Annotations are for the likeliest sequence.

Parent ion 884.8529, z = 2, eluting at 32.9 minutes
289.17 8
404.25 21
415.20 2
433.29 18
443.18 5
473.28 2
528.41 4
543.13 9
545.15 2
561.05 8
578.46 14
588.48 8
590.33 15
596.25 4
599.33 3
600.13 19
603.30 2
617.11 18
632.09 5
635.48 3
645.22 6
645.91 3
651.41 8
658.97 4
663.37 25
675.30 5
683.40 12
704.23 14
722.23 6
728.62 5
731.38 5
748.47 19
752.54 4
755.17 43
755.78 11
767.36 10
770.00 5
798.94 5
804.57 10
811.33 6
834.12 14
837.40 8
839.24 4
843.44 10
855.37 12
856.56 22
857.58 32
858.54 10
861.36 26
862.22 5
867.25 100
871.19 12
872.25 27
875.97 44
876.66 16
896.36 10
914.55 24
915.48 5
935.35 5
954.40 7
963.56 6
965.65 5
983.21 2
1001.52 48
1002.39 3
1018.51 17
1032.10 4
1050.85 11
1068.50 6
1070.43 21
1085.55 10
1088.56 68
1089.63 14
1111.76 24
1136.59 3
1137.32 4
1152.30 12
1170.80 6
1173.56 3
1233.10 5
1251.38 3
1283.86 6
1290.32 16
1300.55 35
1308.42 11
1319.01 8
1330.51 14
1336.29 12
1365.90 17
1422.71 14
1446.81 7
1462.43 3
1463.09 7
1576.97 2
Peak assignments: 289.17 -> y3 | 404.25 -> b5 | 415.20 -> y5-H2O | 433.29 -> y5 | 443.18 -> b6-H2O | 578.46 -> y6-H2O | 596.25 -> y6 | 663.37 -> b8-H2O | 683.40 -> y7 | 755.17 -> y17^2+ | 798.94 -> y18^2+ | 837.40 -> b10-H2O | 855.37 -> b10 | 856.56 -> y19^2+ | 857.58 -> y9 | 858.54 -> y9 isotope | 875.97 -> precursor-H2O^2+ | 914.55 -> y10 | 915.48 -> y10 isotope | 1001.52 -> y11 | 1002.39 -> y11 isotope | 1068.50 -> b13-H2O | 1088.56 -> y12 | 1089.63 -> y12 isotope | 1173.56 -> b14 | 1422.71 -> y16
First choice: GS[+27.9949]SSGGGYSSGSSSYGSGGR (50%); else [+27.9949]-GSSSGGGYSSGSSSYGSGGR (25%); else GSS[+27.9949]SGGGYSSGSSSYGSGGR (10%)
Protein's organism: Homo sapiens | Measured neutral mass: 1767.691 Da

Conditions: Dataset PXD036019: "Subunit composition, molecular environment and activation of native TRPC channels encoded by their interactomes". Organisms in this study: Mus musculus and Rattus norvegicus. Conditions of this sample: material: brain plasma membrane-enriched fraction; extract: solubilised in ComplexioLyte CL-91. enzyme=trypsin. For these spectra the fragmentation method was CID. Expect fragment mass errors of up to 0.5 m/z.